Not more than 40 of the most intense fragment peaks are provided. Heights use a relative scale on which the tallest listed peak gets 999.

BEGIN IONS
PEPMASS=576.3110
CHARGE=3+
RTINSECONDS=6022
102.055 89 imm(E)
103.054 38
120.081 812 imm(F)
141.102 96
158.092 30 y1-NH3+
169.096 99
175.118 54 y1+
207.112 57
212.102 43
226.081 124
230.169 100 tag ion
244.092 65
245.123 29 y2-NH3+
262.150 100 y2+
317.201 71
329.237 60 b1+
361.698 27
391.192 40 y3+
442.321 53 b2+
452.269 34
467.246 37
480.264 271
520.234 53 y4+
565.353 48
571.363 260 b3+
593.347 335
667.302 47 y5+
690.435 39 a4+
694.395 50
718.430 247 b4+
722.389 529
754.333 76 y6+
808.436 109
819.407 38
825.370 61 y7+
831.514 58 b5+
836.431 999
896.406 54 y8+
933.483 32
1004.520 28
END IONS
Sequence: [TMT6plex]-VLEFLAASFEESR
Probability: 0.99
Molecular formula: C76[13C]4H124N17[15N]O24
Calculated monoisotopic mass: 1725.9140 Da
Matched intensity: 42%
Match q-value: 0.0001
Protein's organism: Mus musculus
Observed mass: 1725.911 Da
Residues the ladder does not order: none

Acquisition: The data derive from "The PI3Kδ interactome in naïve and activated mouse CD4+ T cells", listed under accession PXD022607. Taxon: Mus musculus. Experimental condition: material: CD4+ T cell blasts; extract: streptavidin affinity purification; mixed: p110δ-AviTag vs control pull-down, unstimulated vs TCR-stimulated. Peptides were produced with trypsin as the protease. Peptides were fragmented with HCD and the spectra were recorded on Q Exactive Plus.